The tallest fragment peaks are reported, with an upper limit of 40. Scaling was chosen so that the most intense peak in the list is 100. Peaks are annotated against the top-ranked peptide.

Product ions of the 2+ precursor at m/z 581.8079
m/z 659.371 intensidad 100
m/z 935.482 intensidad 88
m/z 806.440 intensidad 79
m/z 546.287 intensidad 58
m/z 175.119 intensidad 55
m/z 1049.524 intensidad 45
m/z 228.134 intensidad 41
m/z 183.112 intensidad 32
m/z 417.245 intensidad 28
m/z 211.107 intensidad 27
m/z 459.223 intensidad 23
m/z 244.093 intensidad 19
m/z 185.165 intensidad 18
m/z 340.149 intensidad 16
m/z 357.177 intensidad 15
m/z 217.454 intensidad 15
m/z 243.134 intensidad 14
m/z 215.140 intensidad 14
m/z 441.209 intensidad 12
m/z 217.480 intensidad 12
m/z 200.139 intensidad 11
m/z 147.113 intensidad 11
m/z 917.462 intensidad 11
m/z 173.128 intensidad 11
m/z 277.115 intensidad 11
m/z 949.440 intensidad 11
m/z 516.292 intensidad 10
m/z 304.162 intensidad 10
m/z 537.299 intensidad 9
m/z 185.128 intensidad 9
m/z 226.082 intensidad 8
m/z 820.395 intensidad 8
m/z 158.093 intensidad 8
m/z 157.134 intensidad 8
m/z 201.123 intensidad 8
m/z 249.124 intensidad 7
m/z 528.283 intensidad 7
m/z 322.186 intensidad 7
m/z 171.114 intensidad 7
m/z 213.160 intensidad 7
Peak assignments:
175.12: y1 +R
304.16: y2 +E
417.25: y3 +L
546.29: y4 +E
659.37: y5 +L
806.44: y6 +F
935.48: y7 +E
1049.52: y8 +N
228.13: b2 +LN
357.18: b3 +E
158.09: y1-NH3
211.11: b2-NH3
340.15: b3-NH3
200.14: a2
215.14: internal LE-CO
226.08: internal NE-H2O
243.13: internal LE
244.09: internal NE
Best hit: LNEFLELER
P(correct): 99%
Close rivals: none in contention
Modifications: none; Mass error: -1.5 ppm; Bonds covered: 8 of 8; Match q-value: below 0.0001; Source protein: Cytospin-B (SPECC1, Q5M775); Position in protein: 519-527; Protein's organism: Homo sapiens; Stretches of unproven order: none

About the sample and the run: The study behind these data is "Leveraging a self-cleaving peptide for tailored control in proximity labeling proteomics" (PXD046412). Species: Homo sapiens. The sample: material: cells; extract: streptavidin pull-down of biotinylated proteins. The protease here was trypsin. What were the spectra measured on? Q Exactive HF. Multiply charged fragments may be listed at their singly charged m/z, since the data were charge-deconvoluted.